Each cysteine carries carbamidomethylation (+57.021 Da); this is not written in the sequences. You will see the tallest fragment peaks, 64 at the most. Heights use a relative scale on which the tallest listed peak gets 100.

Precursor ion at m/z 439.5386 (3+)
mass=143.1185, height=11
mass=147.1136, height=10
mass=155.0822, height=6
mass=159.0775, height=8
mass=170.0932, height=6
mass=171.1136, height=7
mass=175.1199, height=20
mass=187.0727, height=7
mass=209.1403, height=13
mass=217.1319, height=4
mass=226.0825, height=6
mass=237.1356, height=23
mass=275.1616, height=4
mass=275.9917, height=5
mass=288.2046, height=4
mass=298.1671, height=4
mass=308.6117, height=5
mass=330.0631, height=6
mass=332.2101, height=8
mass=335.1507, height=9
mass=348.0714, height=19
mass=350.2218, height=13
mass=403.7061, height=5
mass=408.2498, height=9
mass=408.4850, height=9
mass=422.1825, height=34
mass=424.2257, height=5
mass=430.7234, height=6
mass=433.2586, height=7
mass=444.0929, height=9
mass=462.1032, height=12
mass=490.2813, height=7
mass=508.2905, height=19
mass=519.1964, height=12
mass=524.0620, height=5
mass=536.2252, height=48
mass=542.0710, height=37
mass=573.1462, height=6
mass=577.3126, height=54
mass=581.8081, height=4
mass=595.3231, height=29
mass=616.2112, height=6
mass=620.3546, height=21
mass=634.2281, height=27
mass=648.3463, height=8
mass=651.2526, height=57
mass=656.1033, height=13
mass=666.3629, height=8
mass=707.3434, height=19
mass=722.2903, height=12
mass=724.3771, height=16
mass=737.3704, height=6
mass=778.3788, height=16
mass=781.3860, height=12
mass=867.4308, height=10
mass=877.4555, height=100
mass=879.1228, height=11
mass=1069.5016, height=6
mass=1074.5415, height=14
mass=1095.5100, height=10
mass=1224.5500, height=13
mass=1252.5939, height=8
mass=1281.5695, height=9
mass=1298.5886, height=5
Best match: HVLTGSADNSCR
Match probability: 0.99
Modified residues: only the fixed ones; Molecular formula: C51H85N19O20S; Calculated mass: 1315.5939 Da; Mass error: +0.1 ppm; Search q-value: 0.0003; Source protein: Eukaryotic translation initiation factor 3 subunit I (EIF3I, Q13347); Residues: 66-77; Measured neutral mass: 1315.594 Da; Residues whose order the peaks leave open: H1-V2, T4-G5
Ions assigned: 159.08 internal TG, 175.12 y1, 187.07 internal AD, 209.14 a2, 217.13 b4-H2O²⁺, 237.14 b2, 298.17 b6²⁺, 332.21 b3-H2O, 335.15 y2, 350.22 b3, 422.18 y3, 433.26 b4-H2O, 490.28 b5-H2O, 508.29 b5, 519.20 y4-NH3, 536.23 y4, 577.31 b6-H2O, 595.32 b6, 634.23 y5-NH3, 648.35 b7-H2O, 651.25 y5, 666.36 b7, 722.29 y6, 781.39 b8

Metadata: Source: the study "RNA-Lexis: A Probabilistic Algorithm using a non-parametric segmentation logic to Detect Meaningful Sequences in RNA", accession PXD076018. Species sampled: Homo sapiens. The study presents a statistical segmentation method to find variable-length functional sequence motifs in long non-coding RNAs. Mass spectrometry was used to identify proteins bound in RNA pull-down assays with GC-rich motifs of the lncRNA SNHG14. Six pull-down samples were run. The protease used was trypsin. The spectra were recorded on Orbitrap Exploris 480. Processing: isotope clusters collapsed and converted to charge 1; other peaks left as measured.